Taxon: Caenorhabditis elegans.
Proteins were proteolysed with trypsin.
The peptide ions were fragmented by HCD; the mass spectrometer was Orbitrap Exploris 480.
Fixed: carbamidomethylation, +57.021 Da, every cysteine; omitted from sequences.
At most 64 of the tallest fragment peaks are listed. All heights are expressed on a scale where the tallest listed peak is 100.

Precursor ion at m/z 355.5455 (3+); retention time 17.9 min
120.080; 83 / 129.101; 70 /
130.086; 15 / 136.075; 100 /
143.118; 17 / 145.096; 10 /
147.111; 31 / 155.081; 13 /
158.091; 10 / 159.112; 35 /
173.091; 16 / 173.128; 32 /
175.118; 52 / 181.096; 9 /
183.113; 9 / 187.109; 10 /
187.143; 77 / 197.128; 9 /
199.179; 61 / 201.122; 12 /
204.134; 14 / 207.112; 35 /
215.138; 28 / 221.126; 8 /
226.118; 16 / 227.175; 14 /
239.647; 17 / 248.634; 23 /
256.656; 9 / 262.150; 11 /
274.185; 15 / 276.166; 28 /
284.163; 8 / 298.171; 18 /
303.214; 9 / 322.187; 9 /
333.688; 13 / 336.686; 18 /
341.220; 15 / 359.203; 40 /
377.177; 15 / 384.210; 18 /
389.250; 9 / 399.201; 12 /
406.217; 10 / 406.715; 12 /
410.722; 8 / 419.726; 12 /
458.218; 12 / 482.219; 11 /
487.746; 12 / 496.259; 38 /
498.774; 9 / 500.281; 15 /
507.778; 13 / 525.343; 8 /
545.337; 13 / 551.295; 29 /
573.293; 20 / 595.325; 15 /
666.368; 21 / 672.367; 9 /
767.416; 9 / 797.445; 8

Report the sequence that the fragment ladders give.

At charge 3+, a precursor m/z of 355.5455 gives a neutral mass of 1063.615 Da.

y ladder, read from the C-terminal end, beginning with water plus a proton (19.018):
y1 175.118: +156.100 = R
y2 262.150: +87.032 = S
y3 359.203: +97.053 = P
y4 496.259: +137.056 = H
y5 595.325: +99.066 = V
y6 666.368: +71.043 = A
y7 767.416: +101.048 = T
From the final y ion to the whole peptide (MH+): 297.21 = a stretch of undetermined residues

These singly charged ions give only part of the sequence: [gap 297.21]TAVHPSR.

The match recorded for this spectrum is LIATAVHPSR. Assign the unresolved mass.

LIA weighs 297.205, for the gap of 297.21.
Total: 1063.614 Da calculated, 1063.615 Da from the precursor.

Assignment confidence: 99%
Fragment annotation: 158.09 (y1-NH3+), 175.12 (y1+), 199.18 (a2+), 227.18 (b2+), 248.63 (y4++), 262.15 (y2+), 298.17 (y5++), 333.69 (y6++), 359.20 (y3+), 384.21 (y7++), 410.72 (y8-H2O++), 419.73 (y8++), 496.26 (y4+), 595.33 (y5+), 666.37 (y6+), 767.42 (y7+)